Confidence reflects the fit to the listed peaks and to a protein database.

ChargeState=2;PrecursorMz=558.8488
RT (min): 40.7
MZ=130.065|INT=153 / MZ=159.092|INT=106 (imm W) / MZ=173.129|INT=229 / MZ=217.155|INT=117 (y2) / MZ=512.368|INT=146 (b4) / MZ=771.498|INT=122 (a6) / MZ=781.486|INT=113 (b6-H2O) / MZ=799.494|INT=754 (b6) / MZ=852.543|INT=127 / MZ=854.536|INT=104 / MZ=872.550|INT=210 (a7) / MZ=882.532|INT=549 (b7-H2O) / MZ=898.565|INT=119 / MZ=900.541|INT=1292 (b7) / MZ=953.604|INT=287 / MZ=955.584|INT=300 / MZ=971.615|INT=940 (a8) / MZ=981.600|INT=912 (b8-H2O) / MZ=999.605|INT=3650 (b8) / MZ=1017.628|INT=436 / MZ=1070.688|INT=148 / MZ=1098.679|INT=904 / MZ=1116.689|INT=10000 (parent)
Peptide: RVKKTWTVV [0.99]
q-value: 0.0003
Neutral mass: 1115.683 Da
Order not fixed by the main ion series: R1-K4, T5-W6

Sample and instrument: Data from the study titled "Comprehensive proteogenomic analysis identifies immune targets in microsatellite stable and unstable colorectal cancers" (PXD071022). Biological source: Homo sapiens. Sample details: material: primary tumor tissue (large intestine); clinical group: colorectal adenocarcinoma; extract: HLA class I peptides (W6/32 immunoprecipitation). Peptides analyzed as is, no protease digest. Run on Orbitrap Ascend.